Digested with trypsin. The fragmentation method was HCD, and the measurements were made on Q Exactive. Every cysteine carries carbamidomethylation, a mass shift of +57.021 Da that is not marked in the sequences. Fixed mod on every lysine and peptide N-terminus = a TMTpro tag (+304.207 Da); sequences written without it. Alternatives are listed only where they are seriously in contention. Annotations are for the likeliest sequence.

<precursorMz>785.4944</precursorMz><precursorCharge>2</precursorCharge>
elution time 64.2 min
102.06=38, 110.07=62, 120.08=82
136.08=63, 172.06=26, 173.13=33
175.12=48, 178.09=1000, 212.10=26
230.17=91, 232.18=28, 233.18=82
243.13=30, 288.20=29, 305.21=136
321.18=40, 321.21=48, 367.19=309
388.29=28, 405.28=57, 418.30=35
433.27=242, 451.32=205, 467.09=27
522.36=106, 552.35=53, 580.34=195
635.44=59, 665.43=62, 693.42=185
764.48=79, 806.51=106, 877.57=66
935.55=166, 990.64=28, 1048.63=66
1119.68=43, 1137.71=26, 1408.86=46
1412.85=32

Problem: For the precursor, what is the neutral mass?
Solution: 1568.974 Da, found by subtracting 1.00728 from the m/z and multiplying the difference by 2.

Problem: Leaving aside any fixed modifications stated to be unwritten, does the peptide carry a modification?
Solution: No.

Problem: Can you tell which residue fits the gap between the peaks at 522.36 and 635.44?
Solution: The gap is 113.08, which matches leucine or isoleucine (L/I), residue mass 113.08.

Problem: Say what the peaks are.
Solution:
| m/z | ion |
|---|---|
| 451.32 | y1 |
| 522.36 | y2 |
| 635.44 | y3 |
| 764.48 | y4 |
| 877.57 | y5 |
| 990.64 | y6 |
| 1137.71 | y7 |
| 433.27 | b1 |
| 580.34 | b2 |
| 693.42 | b3 |
| 806.51 | b4 |
| 935.55 | b5 |
| 1048.63 | b6 |
| 1119.68 | b7 |
| 405.28 | a1 |
| 552.35 | a2 |
| 665.43 | a3 |
| 243.13 | internal-LE |
| 102.06 | immonium E |
| 120.08 | immonium F |
| 305.21 | intact tag |

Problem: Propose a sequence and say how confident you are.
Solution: QFILELAK
Probability: 0.99

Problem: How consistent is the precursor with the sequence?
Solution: Referenced to the computed m/z of 785.4966, the error is -2.8 ppm.

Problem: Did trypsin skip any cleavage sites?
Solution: It has none.

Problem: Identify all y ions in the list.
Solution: y1, y2, y3, y4, y5, y6 and y7.